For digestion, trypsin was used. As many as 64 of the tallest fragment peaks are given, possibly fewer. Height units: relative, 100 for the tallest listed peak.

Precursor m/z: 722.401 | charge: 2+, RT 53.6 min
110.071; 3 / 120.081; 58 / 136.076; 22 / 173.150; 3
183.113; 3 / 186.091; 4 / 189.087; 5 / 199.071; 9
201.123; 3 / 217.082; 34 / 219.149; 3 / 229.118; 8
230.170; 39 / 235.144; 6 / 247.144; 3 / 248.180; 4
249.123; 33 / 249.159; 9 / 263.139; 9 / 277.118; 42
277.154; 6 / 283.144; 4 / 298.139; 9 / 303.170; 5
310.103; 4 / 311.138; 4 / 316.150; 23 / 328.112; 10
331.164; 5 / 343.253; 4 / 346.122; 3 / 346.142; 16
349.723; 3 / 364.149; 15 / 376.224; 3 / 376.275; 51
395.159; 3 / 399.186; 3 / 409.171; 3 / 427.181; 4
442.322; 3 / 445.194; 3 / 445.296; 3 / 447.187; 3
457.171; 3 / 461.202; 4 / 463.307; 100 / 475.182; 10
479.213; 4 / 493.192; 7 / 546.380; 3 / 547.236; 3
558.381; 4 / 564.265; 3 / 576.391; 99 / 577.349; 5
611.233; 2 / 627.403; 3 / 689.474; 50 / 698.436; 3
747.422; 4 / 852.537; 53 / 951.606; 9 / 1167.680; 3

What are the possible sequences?
  FESEVYILSK[TMT6plex], 0.99

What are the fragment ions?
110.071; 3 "unassigned" / 120.081; 58 "imm(F)" / 136.076; 22 "imm(Y)" / 173.150; 3 "unassigned"
183.113; 3 "internal LS-18" / 186.091; 4 "unassigned" / 189.087; 5 "internal ES-28" / 199.071; 9 "internal ES-18"
201.123; 3 "internal LS" / 217.082; 34 "internal ES" / 219.149; 3 "unassigned" / 229.118; 8 "internal EV"
230.170; 39 "whole tag" / 235.144; 6 "internal VY-28" / 247.144; 3 "unassigned" / 248.180; 4 "unassigned"
249.123; 33 "a2" / 249.159; 9 "internal YI-28" / 263.139; 9 "internal VY" / 277.118; 42 "b2"
277.154; 6 "internal YI" / 283.144; 4 "unassigned" / 298.139; 9 "internal SEV-18" / 303.170; 5 "unassigned"
310.103; 4 "unassigned" / 311.138; 4 "unassigned" / 316.150; 23 "internal SEV" / 328.112; 10 "internal ESE-18"
331.164; 5 "unassigned" / 343.253; 4 "unassigned" / 346.122; 3 "internal ESE" / 346.142; 16 "b3-18"
349.723; 3 "unassigned" / 364.149; 15 "b3" / 376.224; 3 "internal VYI" / 376.275; 51 "y1"
395.159; 3 "unassigned" / 399.186; 3 "unassigned" / 409.171; 3 "unassigned" / 427.181; 4 "unassigned"
442.322; 3 "unassigned" / 445.194; 3 "internal ESEV" / 445.296; 3 "y2-18" / 447.187; 3 "unassigned"
457.171; 3 "unassigned" / 461.202; 4 "unassigned" / 463.307; 100 "y2" / 475.182; 10 "b4-18"
479.213; 4 "internal SEVY" / 493.192; 7 "b4" / 546.380; 3 "unassigned" / 547.236; 3 "unassigned"
558.381; 4 "y3-18" / 564.265; 3 "unassigned" / 576.391; 99 "y3" / 577.349; 5 "unassigned"
611.233; 2 "unassigned" / 627.403; 3 "unassigned" / 689.474; 50 "y4" / 698.436; 3 "unassigned"
747.422; 4 "unassigned" / 852.537; 53 "y5" / 951.606; 9 "y6" / 1167.680; 3 "y8"

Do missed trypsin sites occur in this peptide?
Count: 0.

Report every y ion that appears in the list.
y1, y2, y3, y4, y5, y6 and y8.

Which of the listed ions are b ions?
b2, b3 and b4.

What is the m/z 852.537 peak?
m/z 852.537, ion y5, the last 5 residues (YILSK), charge 1+.